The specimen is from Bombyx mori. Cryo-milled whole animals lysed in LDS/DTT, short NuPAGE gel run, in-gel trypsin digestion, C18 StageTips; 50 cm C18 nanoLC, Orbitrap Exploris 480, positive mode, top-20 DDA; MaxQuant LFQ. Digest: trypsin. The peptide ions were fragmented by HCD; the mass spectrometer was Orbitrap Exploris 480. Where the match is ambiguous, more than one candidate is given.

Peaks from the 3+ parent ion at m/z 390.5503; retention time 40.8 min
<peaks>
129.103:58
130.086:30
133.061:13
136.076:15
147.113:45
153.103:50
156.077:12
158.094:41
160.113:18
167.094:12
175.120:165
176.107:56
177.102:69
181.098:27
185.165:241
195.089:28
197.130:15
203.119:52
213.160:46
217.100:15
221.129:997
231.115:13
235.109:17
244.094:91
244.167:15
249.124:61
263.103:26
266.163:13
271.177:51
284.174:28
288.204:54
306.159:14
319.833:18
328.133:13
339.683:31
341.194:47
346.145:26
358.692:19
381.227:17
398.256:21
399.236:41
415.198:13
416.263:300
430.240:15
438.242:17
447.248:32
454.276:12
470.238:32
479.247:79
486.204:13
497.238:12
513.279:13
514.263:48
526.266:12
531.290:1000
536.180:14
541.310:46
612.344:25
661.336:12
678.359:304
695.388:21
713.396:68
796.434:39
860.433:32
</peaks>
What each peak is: 185.165 a2; 479.247 y9++; 713.396 y7; 129.103 y1-H2O; 341.194 y3; 541.310 y5; 213.160 b2; 147.113 y1; 796.434 y8-CH4SO; 447.248 y9-CH4SO++; 860.433 y8; 470.238 y9-H2O++; 130.086 y1-NH3; 284.174 y2; 612.344 y6; 695.388 y7-H2O; 319.833 y9+++; 266.163 y2-H2O; 454.276 y4
Likeliest peptide: LVPM[Oxidation]TASLGHK (0.99)
Modified residues: oxidation on M4
Formula: C51H88N14O15S
Mass error: +1.4 ppm
Backbone bonds with an ion: 9 of 10
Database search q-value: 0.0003
Measured neutral mass: 1168.629 Da
Stretches of unproven order: L1-V2